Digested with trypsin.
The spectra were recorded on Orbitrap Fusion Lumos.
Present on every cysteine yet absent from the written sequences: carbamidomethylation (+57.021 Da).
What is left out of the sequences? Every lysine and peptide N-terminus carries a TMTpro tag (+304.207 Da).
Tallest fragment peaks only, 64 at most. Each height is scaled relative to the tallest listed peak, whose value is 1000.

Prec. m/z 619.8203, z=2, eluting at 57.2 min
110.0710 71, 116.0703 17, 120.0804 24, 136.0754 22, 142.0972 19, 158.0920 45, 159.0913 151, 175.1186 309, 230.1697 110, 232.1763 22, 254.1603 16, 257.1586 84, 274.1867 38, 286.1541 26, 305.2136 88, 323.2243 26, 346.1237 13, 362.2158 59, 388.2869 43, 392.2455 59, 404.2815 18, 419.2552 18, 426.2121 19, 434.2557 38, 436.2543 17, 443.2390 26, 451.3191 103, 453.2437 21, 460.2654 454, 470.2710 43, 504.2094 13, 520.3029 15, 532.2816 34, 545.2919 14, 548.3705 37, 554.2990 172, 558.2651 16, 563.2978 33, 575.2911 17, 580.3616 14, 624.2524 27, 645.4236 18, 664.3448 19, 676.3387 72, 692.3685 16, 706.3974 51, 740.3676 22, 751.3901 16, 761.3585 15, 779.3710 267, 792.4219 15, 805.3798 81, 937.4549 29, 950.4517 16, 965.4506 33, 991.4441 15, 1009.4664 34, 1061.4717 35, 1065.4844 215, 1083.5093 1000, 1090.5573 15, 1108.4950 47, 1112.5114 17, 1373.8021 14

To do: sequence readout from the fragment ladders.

Neutral mass 1237.626 Da (precursor m/z 619.8203, 2+).

y series (read from the C-terminus; start 19.018, water plus a proton):
y1 175.1186: +156.1008 = R
y2 274.1867: +99.0681 = V
y3 460.2654: +186.0787 = W
y4 575.2911: +115.0257 = D
y5 676.3387: +101.0476 = T
y6 805.3798: +129.0411 = E
Spacing between the final y ion and MH+: 433.25 = E with the terminal +304.21

For the b series, read from the N-terminus and start from a proton (1.007):
b1 434.2557: +433.2484 = E with the terminal +304.21
b2 563.2978: +129.0421 = E
b3 664.3448: +101.0470 = T
b4 779.3710: +115.0262 = D
b5 965.4506: +186.0796 = W
How far from the last b ion to MH+ minus water? 255.17 = possibly R + V

The peptide matched here is EETDWVR; its mass is calculated as 1237.626 Da.

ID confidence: 0.99
Fragment matches:
158.0920: y1-NH3
159.0913: imm(W)
175.1186: y1
257.1586: y2-NH3
274.1867: y2
305.2136: tag ion
346.1237: ETD internal
434.2557: b1
443.2390: y3-NH3
460.2654: y3
545.2919: b2-H2O
558.2651: y4-NH3
563.2978: b2
575.2911: y4
664.3448: b3
676.3387: y5
761.3585: b4-H2O
779.3710: b4
805.3798: y6
937.4549: a5
965.4506: b5